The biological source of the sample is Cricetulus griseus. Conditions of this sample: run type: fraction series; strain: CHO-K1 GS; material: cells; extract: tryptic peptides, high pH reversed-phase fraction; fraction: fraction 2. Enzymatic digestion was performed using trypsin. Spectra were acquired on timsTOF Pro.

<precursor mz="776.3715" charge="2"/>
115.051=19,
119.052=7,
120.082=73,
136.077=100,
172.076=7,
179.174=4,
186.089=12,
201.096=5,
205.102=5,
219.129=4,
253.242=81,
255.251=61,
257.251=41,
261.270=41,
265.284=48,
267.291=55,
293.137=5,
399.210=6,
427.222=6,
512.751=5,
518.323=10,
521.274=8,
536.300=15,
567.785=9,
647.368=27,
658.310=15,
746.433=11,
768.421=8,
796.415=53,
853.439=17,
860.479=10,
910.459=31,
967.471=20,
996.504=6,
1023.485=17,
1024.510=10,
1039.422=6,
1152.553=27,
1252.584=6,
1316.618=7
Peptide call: [TMTpro]-SSGPYGGGGQYFA (99%)
PTMs: a TMTpro tag on the N-terminus
Formula: C64[13C]7H99N15[15N]2O22
Precursor mass error: -2.7 ppm
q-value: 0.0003
Observed mass: 1550.728 Da
Peptide ends: one end was not made by the enzyme
Order not shown by the fragments: S1-G3, P4-Y5, Y11-A13
Peaks accounted for: 136.077 Y immonium, 120.082 F immonium, 796.415 b_5, 910.459 b_7, 1152.553 b_10, 967.471 b_8, 853.439 b_6, 536.300 b_3, 1024.510 b_9, 768.421 a_5, 996.504 a_9